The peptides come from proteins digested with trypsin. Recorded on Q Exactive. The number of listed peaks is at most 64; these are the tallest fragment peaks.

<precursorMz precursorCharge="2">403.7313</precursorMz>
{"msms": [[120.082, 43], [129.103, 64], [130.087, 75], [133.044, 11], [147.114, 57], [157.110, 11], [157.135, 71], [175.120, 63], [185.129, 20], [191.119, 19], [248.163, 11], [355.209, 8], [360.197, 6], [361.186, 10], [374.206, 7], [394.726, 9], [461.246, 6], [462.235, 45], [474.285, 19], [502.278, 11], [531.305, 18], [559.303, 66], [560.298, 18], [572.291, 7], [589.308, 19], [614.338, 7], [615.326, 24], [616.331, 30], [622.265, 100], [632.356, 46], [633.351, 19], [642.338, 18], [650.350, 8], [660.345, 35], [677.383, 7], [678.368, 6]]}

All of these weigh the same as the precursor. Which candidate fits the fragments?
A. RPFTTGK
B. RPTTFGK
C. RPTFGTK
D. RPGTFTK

RPTFGTK (C). The b and y ion matches total 4 for A, 4 for B, 7 for C and 5 for D.

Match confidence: 99%
Fragment matches: imm F (120.082), y1-H2O (129.103), y1-NH3 (130.087), y1 (147.114), y2 (248.163), b3 (355.209), precursor-H2O^2 (394.726), a4 (474.285), b4 (502.278), a5 (531.305), b5 (559.303), a6 (632.356), b6-H2O (642.338), y6 (650.350), b6 (660.345)